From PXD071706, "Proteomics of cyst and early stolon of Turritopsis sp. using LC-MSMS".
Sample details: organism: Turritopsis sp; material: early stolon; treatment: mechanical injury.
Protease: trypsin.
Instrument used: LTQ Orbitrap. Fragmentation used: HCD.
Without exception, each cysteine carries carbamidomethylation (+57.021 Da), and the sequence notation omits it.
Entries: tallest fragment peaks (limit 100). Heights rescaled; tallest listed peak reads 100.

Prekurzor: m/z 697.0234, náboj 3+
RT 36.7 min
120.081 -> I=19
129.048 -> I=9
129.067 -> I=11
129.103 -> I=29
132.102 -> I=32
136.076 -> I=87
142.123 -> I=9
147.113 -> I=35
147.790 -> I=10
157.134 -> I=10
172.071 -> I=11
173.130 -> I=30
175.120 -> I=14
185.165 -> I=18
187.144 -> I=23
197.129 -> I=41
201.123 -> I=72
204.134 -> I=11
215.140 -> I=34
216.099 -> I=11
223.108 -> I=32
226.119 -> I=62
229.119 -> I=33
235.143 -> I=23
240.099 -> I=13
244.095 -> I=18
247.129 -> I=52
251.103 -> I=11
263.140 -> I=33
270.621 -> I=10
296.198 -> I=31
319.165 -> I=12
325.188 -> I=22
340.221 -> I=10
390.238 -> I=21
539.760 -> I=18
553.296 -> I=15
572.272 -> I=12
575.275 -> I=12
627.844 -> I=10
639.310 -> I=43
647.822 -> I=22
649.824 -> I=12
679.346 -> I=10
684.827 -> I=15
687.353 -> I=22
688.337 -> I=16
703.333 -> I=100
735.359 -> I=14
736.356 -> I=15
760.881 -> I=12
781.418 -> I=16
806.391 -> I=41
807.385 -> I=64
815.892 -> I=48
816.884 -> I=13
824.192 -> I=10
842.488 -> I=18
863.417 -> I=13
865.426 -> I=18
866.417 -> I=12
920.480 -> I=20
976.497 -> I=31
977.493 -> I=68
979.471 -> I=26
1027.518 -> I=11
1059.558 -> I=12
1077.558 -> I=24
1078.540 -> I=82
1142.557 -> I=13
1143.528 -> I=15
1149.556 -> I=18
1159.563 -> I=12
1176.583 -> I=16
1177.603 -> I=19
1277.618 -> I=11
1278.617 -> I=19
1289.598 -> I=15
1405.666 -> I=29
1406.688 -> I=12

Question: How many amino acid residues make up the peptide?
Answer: The peptide has 19 residues.

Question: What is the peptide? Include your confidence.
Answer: VYAGAEHNHVAQQPQVLDI (almost certain)

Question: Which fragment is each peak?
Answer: 132.102 = y1 | 136.076 = immonium Y | 229.119 = y2-18 | 235.143 = a2 | 247.129 = y2 | 263.140 = b2 | 325.188 = int. PQV | 539.760 = b10(2+) | 553.296 = int. PQVLD | 575.275 = b11(2+) | 639.310 = b12(2+) | 703.333 = b13(2+) | 807.385 = b15-17(2+) | 815.892 = b15(2+) | 865.426 = b16(2+) | 979.471 = b18(2+) | 1149.556 = b11 | 1277.618 = b12 | 1405.666 = b13

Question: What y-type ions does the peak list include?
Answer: y1 and y2.

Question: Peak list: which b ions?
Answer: b2, b10, b11, b12, b13, b15, b16 and b18.

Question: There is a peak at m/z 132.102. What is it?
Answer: m/z 132.102 corresponds to y1, i.e. the last residue (I), charge 1+.

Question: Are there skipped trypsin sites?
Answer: No site was missed.